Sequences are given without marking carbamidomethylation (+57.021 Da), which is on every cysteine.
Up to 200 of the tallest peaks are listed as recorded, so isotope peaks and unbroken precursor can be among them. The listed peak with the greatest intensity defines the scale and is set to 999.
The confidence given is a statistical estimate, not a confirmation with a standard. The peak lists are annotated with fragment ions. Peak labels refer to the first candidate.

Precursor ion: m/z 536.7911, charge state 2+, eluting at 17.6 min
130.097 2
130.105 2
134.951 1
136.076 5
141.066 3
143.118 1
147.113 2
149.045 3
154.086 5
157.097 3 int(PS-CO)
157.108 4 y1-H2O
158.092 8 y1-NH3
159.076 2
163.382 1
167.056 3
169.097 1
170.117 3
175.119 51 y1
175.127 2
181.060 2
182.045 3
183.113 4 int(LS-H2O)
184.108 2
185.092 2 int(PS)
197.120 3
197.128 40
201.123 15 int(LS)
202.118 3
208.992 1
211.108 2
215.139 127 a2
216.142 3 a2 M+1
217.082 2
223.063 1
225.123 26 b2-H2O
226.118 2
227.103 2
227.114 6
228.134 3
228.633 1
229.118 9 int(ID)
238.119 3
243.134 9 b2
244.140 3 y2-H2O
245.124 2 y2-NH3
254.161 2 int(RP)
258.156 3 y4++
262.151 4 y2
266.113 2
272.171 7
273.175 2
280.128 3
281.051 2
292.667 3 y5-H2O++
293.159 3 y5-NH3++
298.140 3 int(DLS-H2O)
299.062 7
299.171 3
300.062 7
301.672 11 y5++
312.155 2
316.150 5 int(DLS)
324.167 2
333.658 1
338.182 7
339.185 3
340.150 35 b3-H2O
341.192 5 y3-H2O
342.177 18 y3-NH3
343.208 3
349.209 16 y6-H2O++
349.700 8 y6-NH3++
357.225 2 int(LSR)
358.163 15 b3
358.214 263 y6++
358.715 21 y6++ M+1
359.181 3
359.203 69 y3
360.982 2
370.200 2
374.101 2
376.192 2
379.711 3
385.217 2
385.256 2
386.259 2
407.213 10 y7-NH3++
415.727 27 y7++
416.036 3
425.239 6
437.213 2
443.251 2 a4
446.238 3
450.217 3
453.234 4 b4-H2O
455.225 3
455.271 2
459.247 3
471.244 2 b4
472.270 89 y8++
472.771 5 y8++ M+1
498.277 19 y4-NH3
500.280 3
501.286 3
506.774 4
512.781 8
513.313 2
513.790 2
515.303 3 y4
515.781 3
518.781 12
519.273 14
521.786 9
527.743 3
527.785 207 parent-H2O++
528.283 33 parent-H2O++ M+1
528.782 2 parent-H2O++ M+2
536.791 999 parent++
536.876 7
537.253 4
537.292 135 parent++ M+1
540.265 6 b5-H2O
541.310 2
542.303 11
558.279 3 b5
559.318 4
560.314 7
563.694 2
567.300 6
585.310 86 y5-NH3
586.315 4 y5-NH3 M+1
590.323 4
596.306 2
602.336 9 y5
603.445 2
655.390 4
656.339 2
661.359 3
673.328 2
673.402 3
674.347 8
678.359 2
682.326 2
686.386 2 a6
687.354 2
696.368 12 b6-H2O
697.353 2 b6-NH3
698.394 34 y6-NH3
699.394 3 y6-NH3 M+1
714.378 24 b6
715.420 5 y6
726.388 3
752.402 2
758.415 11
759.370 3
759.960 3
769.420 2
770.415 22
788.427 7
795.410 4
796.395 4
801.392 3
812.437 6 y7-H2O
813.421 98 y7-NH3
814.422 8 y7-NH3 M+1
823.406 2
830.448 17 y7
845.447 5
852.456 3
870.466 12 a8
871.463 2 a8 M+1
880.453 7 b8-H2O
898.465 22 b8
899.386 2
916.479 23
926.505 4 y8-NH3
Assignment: EIDLSRPSR
Certainty: very high
Lower-ranked matches: -
PTMs: none; Share of listed intensity explained: 86%; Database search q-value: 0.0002; Observed mass: 1071.568 Da

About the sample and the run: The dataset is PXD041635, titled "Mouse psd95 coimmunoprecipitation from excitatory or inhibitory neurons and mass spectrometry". Organism: Mus musculus. The sample: genotype: PSD95-GFP knock-in, Cre in CaMKII excitatory neurons; neuron type: excitatory; extract: GFP nanobody pull-down of PSD95 complexes. The proteins were cleaved with trypsin. MS2 spectra: HCD, acquired on LTQ.